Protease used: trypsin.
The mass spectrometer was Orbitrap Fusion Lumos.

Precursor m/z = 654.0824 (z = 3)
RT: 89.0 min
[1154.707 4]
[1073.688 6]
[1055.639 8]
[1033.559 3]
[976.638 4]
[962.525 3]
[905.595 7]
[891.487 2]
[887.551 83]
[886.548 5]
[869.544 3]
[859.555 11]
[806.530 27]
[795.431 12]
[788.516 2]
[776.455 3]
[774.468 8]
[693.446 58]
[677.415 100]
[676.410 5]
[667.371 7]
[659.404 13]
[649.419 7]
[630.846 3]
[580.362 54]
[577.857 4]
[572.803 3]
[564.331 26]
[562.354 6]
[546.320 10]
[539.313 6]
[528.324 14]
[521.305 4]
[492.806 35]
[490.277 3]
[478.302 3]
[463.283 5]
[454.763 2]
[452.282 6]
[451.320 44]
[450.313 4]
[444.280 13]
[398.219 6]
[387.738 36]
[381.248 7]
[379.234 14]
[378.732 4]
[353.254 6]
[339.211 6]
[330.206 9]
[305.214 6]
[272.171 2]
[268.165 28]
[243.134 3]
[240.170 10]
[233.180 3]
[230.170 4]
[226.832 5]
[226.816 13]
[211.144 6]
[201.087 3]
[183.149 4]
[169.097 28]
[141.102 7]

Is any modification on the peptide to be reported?
Yes: a TMTpro tag on the N-terminus and a TMTpro tag on K13.

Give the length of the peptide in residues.
Residues: 13.

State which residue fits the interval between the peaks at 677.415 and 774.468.
A difference of 97.053 is observed; it matches proline (P), residue mass 97.053.

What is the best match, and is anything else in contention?
(+304.21)-SATLPLPAVILEK(+304.21) (prob. 99%)

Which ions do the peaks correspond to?
y1+ (451.320) | y2+ (580.362) | y3+ (693.446) | y4+ (806.530) | y5+ (905.595) | y6+ (976.638) | y7+ (1073.688) | b2+ (463.283) | b3+ (564.331) | b4+ (677.415) | b5+ (774.468) | b6+ (887.551) | b8+ (1055.639) | b9+ (1154.707) | y2-H2O+ (562.354) | y4-H2O+ (788.516) | b3-H2O+ (546.320) | b4-H2O+ (659.404) | b6-H2O+ (869.544) | a4+ (649.419) | a6+ (859.555) | internal PA-CO (141.102) | internal PA (169.097) | internal LP-CO (183.149) | internal LP (211.144) | internal LE (243.134) | internal PAV (268.165) | internal PLPA (379.234) | internal LPAV (381.248) | internal PLPAV (478.302) | cleaved tag (305.214)
Likely co-fragmented peptide: (+304.21)-FSQQIAELMVQAADSTK(+304.21)H, 4+, precursor 653.86. Ions: b2+ (539.313) | b3+ (667.371) | y4+ (776.455) | b4+ (795.431) | y5+ (891.487) | y6+ (962.525) | y7+ (1033.559)